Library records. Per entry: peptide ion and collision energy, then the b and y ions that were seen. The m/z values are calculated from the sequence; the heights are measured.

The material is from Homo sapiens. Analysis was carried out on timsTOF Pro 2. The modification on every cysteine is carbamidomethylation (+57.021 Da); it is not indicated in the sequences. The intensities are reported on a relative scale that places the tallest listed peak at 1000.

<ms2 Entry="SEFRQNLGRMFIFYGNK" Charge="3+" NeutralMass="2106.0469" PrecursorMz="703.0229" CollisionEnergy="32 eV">
<productMz>895.446 683.838 923.956 980.978 740.380 588.305 741.393 673.358 481.241 520.251 813.914 762.353 318.177 1366.668 628.309 544.783 875.437 610.304</productMz>
<h>1000 767 745 745 679 621 591 555 540 533 533 496 460 423 401 387 307 175</h>
<label>"b_14(2+)" "b_11(2+)" "b_15(2+)" "b_16(2+)" "b_12(2+)" "y_9(2+)" "y_6" "y_11(2+)" "y_4" "b_4" "b_13(2+)" "b_6" "y_3" "b_11" "y_5" "b_9(2+)" "b_7" "b_10(2+)"</label>
</ms2>

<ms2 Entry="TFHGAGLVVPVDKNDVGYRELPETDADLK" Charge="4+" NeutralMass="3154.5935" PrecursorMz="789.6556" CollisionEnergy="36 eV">
<productMz>1137.566 791.378 783.415 1039.505 386.182 342.677 514.241 888.431 1089.040 392.211 917.945 1193.631 775.902 684.346 571.262 1078.604 981.992 882.483 860.923</productMz>
<h>1000 975 924 886 874 810 778 722 703 677 665 652 639 607 525 487 430 374 291</h>
<label>"y_20(2+)" "y_7" "b_8" "y_18(2+)" "b_3" "b_7(2+)" "b_5" "y_8" "y_19(2+)" "b_8(2+)" "y_16(2+)" "b_12" "b_15(2+)" "b_7" "b_6" "b_11" "y_17(2+)" "b_9" "y_15(2+)"</label>
</ms2>

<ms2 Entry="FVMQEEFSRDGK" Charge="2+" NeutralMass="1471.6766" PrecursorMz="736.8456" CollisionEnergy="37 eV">
<productMz>709.363 967.448 1226.547 562.294 1095.506 838.405 635.286 1269.557 475.262 911.397 1154.530 764.328 1325.615 1326.578 247.144 378.185 998.429 506.243 319.161</productMz>
<h>1000 969 857 837 774 580 566 562 507 490 486 361 358 285 271 233 194 174 128</h>
<label>"y_6" "y_8" "y_10" "y_5" "y_9" "y_7" "b_5" "b_10" "y_4" "b_7" "b_9" "b_6" "y_11" "b_11" "b_2" "b_3" "b_8" "b_4" "y_3"</label>
</ms2>

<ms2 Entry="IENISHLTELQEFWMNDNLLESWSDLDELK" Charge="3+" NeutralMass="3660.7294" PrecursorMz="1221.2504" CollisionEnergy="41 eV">
<productMz>732.377 1054.486 1164.552 895.926 993.475 870.933 704.359 1037.526 1285.615 724.369 1256.570 1221.094 1422.171 1579.742 1465.687 1554.780 819.409 617.350 1329.131 1334.647 1447.731 1637.256 504.266 1278.669 1005.489 1221.563 1092.521 1407.711</productMz>
<h>1000 737 714 680 663 617 583 560 548 537 469 446 440 440 411 406 400 383 366 354 332 326 286 286 246 246 217 114</h>
<label>"y_6" "y_17(2+)" "b_19(2+)" "y_15(2+)" "b_16(2+)" "b_14(2+)" "b_12(2+)" "b_9" "b_21(2+)" "y_12(2+)" "y_20(2+)" "b_20(2+)" "b_23(2+)" "b_26(2+)" "b_24(2+)" "b_13" "y_7" "y_5" "b_22(2+)" "y_11" "y_12" "b_27(2+)" "y_4" "b_11" "y_8" "y_10" "y_9" "b_12"</label>
</ms2>